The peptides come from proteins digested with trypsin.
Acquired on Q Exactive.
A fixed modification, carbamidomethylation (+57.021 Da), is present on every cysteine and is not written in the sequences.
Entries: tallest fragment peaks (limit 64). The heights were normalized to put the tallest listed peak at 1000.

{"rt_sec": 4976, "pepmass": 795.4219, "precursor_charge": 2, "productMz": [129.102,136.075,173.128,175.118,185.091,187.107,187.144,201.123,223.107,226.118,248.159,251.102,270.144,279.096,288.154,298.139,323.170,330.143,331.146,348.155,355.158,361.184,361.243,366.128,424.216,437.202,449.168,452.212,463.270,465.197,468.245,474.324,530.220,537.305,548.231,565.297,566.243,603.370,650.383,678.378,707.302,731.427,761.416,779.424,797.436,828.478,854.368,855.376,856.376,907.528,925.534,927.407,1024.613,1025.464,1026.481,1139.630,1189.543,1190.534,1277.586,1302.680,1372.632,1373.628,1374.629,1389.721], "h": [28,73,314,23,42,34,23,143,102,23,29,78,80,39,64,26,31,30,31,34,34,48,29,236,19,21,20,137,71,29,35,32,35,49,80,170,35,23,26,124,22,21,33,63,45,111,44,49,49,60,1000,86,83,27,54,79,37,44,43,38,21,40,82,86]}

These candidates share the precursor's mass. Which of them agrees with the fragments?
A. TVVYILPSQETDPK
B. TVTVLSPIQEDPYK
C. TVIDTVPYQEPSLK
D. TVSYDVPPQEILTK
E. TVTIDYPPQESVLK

TVSYDVPPQEILTK, candidate D.

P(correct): 99%
Annotated peaks:
y1-H2O 129.102
Y immonium 136.075
a2 173.128
internal VS 187.107
b2 201.123
internal SY-CO 223.107
internal PQ 226.118
y2 248.159
internal SY 251.102
b3-H2O 270.144
internal YD 279.096
b3 288.154
internal PPQ 323.170
internal PQE 355.158
y3 361.243
internal SYD 366.128
internal PPQE 452.212
y8^2+ 463.270
internal VSYD 465.197
internal PQEI 468.245
y4 474.324
b5-H2O 548.231
internal PPQEI 565.297
b5 566.243
y5 603.370
internal PPQEIL 678.378
y6 731.427
y7 828.478
y8-H2O 907.528
y8 925.534
y10 1139.630
y11 1302.680
y12 1389.721